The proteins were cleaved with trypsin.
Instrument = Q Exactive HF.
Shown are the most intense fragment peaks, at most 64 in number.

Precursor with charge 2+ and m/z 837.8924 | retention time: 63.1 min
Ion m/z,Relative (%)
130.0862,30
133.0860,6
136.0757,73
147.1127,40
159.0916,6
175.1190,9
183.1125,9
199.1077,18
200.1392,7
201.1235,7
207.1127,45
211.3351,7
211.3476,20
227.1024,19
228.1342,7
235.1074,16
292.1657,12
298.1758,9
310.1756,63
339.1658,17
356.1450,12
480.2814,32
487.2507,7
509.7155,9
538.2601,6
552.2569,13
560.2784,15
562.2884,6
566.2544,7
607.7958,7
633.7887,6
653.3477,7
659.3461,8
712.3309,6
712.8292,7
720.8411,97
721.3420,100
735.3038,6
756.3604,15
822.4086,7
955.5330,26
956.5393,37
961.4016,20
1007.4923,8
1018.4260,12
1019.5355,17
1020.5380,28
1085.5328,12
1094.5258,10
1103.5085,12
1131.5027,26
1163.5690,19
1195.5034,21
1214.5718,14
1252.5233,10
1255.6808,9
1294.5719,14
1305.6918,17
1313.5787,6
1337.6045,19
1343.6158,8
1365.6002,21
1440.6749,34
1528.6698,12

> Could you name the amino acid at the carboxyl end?
K = lysine.

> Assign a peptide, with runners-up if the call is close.
#1 YAPEEGNRYDGIYK, near certain, 99%

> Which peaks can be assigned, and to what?
130.0862 [y1-17] | 136.0757 [imm. Y] | 147.1127 [y1] | 199.1077 [int. PE-28] | 207.1127 [a2] | 227.1024 [int. PE] | 235.1074 [b2] | 292.1657 [y2-18] | 310.1756 [y2] | 356.1450 [int. PEE] | 480.2814 [y4] | 607.7958 [y10^2] | 712.3309 [y12-17^2] | 712.8292 [y12-17^2+i] | 720.8411 [y12^2] | 721.3420 [y12^2+i] | 756.3604 [y13^2] | 1085.5328 [y9] | 1195.5034 [b10] | 1214.5718 [y10] | 1252.5233 [b11] | 1337.6045 [a12] | 1343.6158 [y11] | 1365.6002 [b12] | 1440.6749 [y12] | 1528.6698 [b13]

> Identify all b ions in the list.
b2, b10, b11, b12 and b13.

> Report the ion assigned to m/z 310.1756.
The m/z 310.1756 peak is y2, meaning the last 2 residues (YK), charge 1+.